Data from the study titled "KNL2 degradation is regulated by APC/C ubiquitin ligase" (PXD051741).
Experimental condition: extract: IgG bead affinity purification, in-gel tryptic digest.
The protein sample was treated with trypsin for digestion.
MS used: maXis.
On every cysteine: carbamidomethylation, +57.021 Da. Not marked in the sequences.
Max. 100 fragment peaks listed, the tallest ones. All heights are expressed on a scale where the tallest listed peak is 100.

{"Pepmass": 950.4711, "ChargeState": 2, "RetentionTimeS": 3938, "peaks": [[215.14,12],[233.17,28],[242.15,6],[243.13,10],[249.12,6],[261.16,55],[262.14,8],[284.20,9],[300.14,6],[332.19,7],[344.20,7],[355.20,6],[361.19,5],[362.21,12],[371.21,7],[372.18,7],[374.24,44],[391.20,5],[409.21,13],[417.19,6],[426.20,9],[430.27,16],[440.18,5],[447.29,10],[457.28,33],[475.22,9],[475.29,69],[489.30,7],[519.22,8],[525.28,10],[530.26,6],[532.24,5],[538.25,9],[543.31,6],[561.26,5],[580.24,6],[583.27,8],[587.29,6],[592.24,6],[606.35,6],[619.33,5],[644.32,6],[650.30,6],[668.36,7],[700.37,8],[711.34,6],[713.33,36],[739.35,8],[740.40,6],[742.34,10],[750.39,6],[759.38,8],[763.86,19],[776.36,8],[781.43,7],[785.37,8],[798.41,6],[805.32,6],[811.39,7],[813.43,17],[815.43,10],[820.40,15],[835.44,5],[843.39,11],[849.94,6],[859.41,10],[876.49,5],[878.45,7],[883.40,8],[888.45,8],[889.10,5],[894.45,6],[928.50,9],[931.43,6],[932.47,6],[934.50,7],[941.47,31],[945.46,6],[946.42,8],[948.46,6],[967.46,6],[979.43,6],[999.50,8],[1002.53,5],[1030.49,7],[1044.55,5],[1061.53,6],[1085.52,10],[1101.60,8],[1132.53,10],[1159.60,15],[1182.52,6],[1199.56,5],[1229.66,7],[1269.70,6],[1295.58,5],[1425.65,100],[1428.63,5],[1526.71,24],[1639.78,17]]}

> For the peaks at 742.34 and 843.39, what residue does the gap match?
gap=101.05; residue=threonine (T); residue mass=101.05

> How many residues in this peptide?
Residue count: 16.

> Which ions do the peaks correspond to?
[(262.14, "y2 +DK"), (409.21, "y3 +F"), (538.25, "y4 +E"), (742.34, "y6 +GF"), (843.39, "y7 +T"), (1085.52, "y9 +LE"), (1199.56, "y10 +N"), (1425.65, "y12 +PE"), (713.33, "y12²⁺"), (1526.71, "y13 +T"), (763.86, "y13²⁺"), (1639.78, "y14 +L"), (820.40, "y14²⁺"), (261.16, "b2 +IF"), (374.24, "b3 +L"), (475.29, "b4 +T"), (815.43, "b7 +PEN"), (928.50, "b8 +L"), (391.20, "y3-H2O"), (1182.52, "y10-NH3"), (811.39, "y14-H2O²⁺"), (457.28, "b4-H2O"), (798.41, "b7-NH3"), (233.17, "a2"), (447.29, "a4"), (941.47, "precursor-H2O²⁺"), (215.14, "internal-LT"), (243.13, "internal-LE"), (344.20, "internal-FLT-H2O"), (362.21, "internal-FLT"), (583.27, "internal-PENLE")]

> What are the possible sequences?
1) IFLTPENLETGFEFDK (confidence 99%)

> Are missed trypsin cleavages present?
It has none.

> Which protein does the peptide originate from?
P-loop containing nucleoside triphosphate hydrolases superfamily protein (At3g19740, F4JCC9), residues 885 to 900; the same sequence is also encoded elsewhere (other genes: 5).

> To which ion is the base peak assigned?
The ion at m/z 1425.65 is y12, corresponding to the last 12 residues (PENLETGFEFDK), charge 1+.

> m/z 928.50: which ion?
The ion observed at m/z 928.50 is b8. It represents the first 8 residues (IFLTPENL), charge 1+.